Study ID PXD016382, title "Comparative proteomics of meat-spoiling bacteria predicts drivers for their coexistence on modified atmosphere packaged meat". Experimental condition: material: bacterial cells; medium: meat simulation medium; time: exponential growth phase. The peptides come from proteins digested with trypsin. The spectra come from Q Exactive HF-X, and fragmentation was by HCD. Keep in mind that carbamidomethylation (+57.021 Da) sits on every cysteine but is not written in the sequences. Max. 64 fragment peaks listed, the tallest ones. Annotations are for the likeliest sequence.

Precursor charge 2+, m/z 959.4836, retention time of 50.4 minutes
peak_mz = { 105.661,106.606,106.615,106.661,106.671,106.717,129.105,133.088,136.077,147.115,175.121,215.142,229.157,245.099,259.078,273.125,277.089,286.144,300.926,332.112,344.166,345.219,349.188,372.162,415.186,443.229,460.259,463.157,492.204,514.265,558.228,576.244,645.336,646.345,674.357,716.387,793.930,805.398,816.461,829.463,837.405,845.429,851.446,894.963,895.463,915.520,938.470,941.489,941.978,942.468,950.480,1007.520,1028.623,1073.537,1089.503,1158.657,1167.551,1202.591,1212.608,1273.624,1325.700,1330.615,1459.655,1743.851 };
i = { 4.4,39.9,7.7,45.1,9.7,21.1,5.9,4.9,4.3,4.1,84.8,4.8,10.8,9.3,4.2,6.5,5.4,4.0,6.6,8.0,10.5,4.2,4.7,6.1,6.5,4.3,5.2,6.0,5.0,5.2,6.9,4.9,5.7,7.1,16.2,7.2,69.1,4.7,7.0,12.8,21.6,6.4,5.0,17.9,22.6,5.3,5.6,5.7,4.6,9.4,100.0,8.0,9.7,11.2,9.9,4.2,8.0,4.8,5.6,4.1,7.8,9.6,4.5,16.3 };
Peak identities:
ion	m/z
y1 +R	175.121
y4 +GLD	460.259
y6 +NA	645.336
y7 +A	716.387
y8 +I	829.463
y10 +DE	1073.537
y14^2+	793.930
y15^2+ +D	851.446
y16^2+ +S	894.963
b3 +ESD	332.112
b4 +M	463.157
b5 +I	576.244
b7 +LR	845.429
b9 +DE	1089.503
b10 +I	1202.591
b11 +A	1273.624
b16	1743.851
y2-17	273.125
y4-17	443.229
y5-17	514.265
y9-17	941.489
y11-17	1212.608
y12-17	1325.700
b5-18	558.228
p-18^2+	950.480
int. GLD	286.144
y16^2+ M+1	895.463
Leading candidate: ESDMILRDEIANAGLDR - 0.99
Chemical formula: C78H132N24O30S
Theoretical neutral mass: 1916.9262 Da
Mass error: +13.8 ppm
Species: Carnobacterium divergens
Order not shown by the fragments: L6-R7, D8-E9, N12-A13, G14-D16